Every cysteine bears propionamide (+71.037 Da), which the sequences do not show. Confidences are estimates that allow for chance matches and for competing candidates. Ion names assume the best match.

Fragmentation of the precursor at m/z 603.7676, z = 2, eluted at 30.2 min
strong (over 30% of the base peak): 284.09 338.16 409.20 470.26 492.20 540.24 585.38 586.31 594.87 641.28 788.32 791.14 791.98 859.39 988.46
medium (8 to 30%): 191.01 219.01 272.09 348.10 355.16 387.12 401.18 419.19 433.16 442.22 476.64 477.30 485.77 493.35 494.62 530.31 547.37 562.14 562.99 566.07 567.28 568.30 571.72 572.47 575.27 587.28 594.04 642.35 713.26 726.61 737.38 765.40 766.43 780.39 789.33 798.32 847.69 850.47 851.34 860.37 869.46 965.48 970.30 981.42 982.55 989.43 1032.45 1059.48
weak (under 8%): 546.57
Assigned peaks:
a2: 191.01
b2: 219.01
y2: 338.16
b3: 348.10
b4-18: 401.18
y3: 409.20
b4: 419.19
y9(2+): 530.31
y4: 540.24
b5: 566.07
p-18(2+): 594.87
y5: 641.28
y5 isotope: 642.35
y6: 788.32
y6 isotope: 789.33
b7: 798.32
b8-18: 851.34
y7: 859.39
y7 isotope: 860.37
b8: 869.46
y8: 988.46
y8 isotope: 989.43
b9: 1032.45
y9: 1059.48
Ranking:
1) FAEAM[Oxidation]TMAYR (99%)
PTMs: oxidation on M5
Chemical formula: C52H79N13O16S2
Theoretical neutral mass: 1205.5209 Da
Precursor mass error: -0.2 ppm
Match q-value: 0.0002
Neutral mass: 1205.521 Da
Order not shown by the fragments: none

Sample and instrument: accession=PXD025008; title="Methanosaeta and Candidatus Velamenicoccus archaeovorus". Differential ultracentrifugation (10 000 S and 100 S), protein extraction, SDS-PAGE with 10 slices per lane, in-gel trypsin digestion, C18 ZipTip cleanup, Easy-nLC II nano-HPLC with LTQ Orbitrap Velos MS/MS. Recorded for this sample: run type: fraction series; organism: Methanosaeta and Candidatus Velamenicoccus archaeovorus (enrichment culture); material: cells; medium: methanogenic medium with limonene as carbon source; extract: 10 000 S pellet (10kS cells); fraction: gel slice 02. The protease here was trypsin. MS instrument: LTQ Orbitrap Velos | fragmentation: CID. Fragment tolerance: 0.5 m/z.